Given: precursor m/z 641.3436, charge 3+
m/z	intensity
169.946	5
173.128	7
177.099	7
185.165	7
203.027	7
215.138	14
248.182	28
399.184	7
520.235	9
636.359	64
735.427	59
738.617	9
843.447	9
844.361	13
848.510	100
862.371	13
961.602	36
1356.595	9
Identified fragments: 636.359 = y6, 735.427 = y7 +V, 848.510 = y8 +I, 961.602 = y9 +I, 862.371 = b8, 399.184 = b4-H2O, 844.361 = b8-H2O, 215.138 = a2
Proposed sequence: ELSSMAQDVIIVTSSLTK, fairly confident, 90%
Mods: none
Theoretical neutral mass: 1921.0078 Da
Precursor mass error: +0.6 ppm
Backbone bonds with an ion: 5 of 17
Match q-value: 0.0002
Organism: Trichoplusia ni

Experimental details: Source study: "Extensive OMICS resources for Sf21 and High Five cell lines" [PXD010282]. Species listed for the study: Spodoptera frugiperda and Trichoplusia ni. Proteolysis was carried out with trypsin. Multiply charged fragments may be listed at their singly charged m/z, since the data were charge-deconvoluted.